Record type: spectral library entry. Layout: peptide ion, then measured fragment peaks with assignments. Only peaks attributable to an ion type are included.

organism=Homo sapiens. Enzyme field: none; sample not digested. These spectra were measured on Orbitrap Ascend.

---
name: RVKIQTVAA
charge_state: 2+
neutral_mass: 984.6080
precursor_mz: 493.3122
peaks:
  161.092: 5  # y2
  256.177: 3  # b2
  363.735: 6  # b6^2
  384.272: 4  # b3
  484.309: 3  # prec-H2O^2
  497.357: 4  # b4
  597.423: 5  # a5
  625.414: 18  # b5
  708.451: 19  # b6-H2O
  726.463: 4  # b6
  797.539: 44  # a7
  807.520: 42  # b7-H2O
  825.534: 31  # b7
  868.575: 22  # a8
  878.555: 11  # b8-H2O
  896.569: 10  # b8
  985.617: 100  # prec
Match probability: 0.99

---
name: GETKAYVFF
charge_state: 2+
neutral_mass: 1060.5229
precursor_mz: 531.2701
peaks:
  120.081: 100  # imm F
  136.076: 11  # imm Y
  166.087: 30  # y1
  187.072: 6  # b2
  313.155: 23  # y2
  469.241: 5  # b5-H2O
  487.254: 5  # b5
  650.314: 13  # b6
  721.388: 6  # a7
  731.370: 9  # b7-H2O
  749.384: 59  # b7
  878.443: 7  # b8-H2O
  896.453: 17  # b8
Match probability: 0.90
Alternative assignments: ATKDFSVFF [0.10]

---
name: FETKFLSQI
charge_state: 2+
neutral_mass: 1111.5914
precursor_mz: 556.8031
peaks:
  120.081: 100  # imm F
  132.102: 12  # y1
  216.098: 16  # internal-SQ
  230.150: 11  # internal-TK
  242.150: 19  # y2-H2O
  243.134: 17  # y2-NH3
  249.124: 85  # a2
  260.161: 6  # y2
  277.119: 43  # b2
  330.166: 19  # y3-NH3
  347.192: 9  # y3
  488.252: 5  # b4-H2O
  490.303: 14  # internal-TKFL
  506.261: 6  # b4
  635.321: 8  # b5-H2O
  653.331: 21  # b5
  735.443: 7  # y6
  748.407: 13  # b6-H2O
  766.414: 32  # b6
  819.462: 30  # y7-NH3
  836.485: 91  # y7
  853.446: 22  # b7
  963.497: 15  # b8-H2O
  965.533: 16  # y8
  981.507: 30  # b8
Match probability: 0.99

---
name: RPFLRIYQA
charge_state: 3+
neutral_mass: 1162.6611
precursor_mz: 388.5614
peaks:
  201.087: 25  # y2-NH3
  254.161: 10  # b2
  317.175: 6  # y5-NH3^2
  401.230: 12  # b3
  514.313: 6  # b4
  633.335: 14  # y5-NH3
  653.389: 4  # b5-NH3
  670.415: 82  # b5
  746.419: 4  # y6-NH3
  766.477: 4  # b6-NH3
  783.500: 13  # b6
  918.567: 100  # a7
  946.562: 75  # b7
  1046.625: 33  # a8
  1057.596: 9  # b8-NH3
  1074.621: 19  # b8
Match probability: 0.99

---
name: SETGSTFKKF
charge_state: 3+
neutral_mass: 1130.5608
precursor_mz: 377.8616
peaks:
  120.081: 100  # imm F
  131.082: 14  # internal-TG-CO
  159.076: 18  # internal-TG
  166.087: 22  # y1
  189.087: 87  # a2
  217.082: 28  # b2
  257.197: 22  # internal-KK
  276.171: 35  # y2-H2O
  294.182: 36  # y2
  370.212: 6  # y6-H2O^2
  398.722: 6  # y7-H2O^2
  404.267: 11  # y3-H2O
  422.279: 18  # y3
  505.315: 8  # internal-TFKK
  513.768: 10  # y9-H2O^2
  569.347: 19  # y4
  670.396: 8  # y5
  757.425: 36  # y6
  814.452: 68  # y7
  897.485: 22  # y8-H2O
  915.492: 55  # y8
Match probability: 0.99